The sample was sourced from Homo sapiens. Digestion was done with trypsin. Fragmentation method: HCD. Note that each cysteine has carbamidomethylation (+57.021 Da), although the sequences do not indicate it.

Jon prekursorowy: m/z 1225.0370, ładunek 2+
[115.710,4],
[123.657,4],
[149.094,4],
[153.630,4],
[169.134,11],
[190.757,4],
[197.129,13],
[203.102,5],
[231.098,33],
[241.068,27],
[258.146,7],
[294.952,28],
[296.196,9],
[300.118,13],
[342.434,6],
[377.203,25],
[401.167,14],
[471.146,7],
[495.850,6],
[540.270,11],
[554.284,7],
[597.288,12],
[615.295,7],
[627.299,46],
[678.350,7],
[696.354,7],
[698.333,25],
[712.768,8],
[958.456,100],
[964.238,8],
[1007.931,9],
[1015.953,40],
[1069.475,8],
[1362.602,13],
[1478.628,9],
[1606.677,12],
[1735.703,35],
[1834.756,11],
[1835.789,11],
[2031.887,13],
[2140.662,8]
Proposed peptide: TESTPVVEEDEM(ox)QPYASYTEK
Certainty: confident
Molecular formula: C104H157N23O43S; Theoretical neutral mass: 2448.0526 Da; Error: +2.8 ppm; Share of listed intensity explained: 74%; Bond coverage: 11 of 20; Order taken from the database: T1-E2, S3-T4, P5-V6, E9-D10, E11-Q13, P14-Y15, T19-K21
Labelled peaks: int(PV-CO) at 169.134 | int(PV) at 197.129 | a2 at 203.102 | b2 at 231.098 | y2-H2O at 258.146 | int(PVV) at 296.196 | b3-H2O at 300.118 | y3 at 377.203 | b4-H2O at 401.167 | y4 at 540.270 | int(PVVEE) at 554.284 | b6-H2O at 597.288 | b6 at 615.295 | y5 at 627.299 | b7-H2O at 696.354 | y6 at 698.333 | y8 at 958.456 | y17++ at 1015.953 | b10-H2O at 1069.475 | y11 at 1362.602 | y13 at 1606.677 | y14 at 1735.703 | y15 at 1834.756